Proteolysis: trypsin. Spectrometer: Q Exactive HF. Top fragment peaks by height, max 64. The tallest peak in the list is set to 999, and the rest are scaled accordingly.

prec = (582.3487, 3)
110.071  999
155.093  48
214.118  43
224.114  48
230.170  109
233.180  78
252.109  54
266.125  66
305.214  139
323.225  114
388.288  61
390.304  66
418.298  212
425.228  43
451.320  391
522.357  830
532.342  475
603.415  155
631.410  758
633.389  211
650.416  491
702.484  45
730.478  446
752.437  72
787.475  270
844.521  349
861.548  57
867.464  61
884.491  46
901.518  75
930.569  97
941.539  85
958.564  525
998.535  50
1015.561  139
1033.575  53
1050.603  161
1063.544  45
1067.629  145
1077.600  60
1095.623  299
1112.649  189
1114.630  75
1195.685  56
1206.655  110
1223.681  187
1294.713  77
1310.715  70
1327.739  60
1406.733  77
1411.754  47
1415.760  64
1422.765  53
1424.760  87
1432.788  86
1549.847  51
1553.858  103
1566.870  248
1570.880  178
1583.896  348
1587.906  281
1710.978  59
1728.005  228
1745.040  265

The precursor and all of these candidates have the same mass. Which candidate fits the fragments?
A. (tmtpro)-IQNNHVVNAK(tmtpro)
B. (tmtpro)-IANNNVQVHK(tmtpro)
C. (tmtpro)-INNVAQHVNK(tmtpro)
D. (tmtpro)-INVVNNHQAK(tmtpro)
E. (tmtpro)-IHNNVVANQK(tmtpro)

Pick D, (tmtpro)-INVVNNHQAK(tmtpro). The b and y ion matches total 6 for A, 4 for B, 5 for C, 17 for D and 4 for E.

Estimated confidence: 99%
Assignments: 110.071 (immonium H), 214.118 (int(NV)), 224.114 (int(NH-CO)), 252.109 (int(NH)), 266.125 (int(HQ)), 305.214 (tag ion), 390.304 (a1), 418.298 (b1), 451.320 (y1), 522.357 (y2), 532.342 (b2), 603.415 (a3), 631.410 (b3), 633.389 (y3-NH3), 650.416 (y3), 702.484 (a4), 730.478 (b4), 787.475 (y4), 844.521 (b5), 884.491 (y5-NH3), 901.518 (y5), 930.569 (a6), 941.539 (b6-NH3), 958.564 (b6), 998.535 (y6-NH3), 1015.561 (y6), 1067.629 (a7), 1095.623 (b7), 1114.630 (y7), 1195.685 (a8), 1206.655 (b8-NH3), 1223.681 (b8), 1294.713 (b9), 1310.715 (y9-NH3), 1327.739 (y9), 1745.040 (p)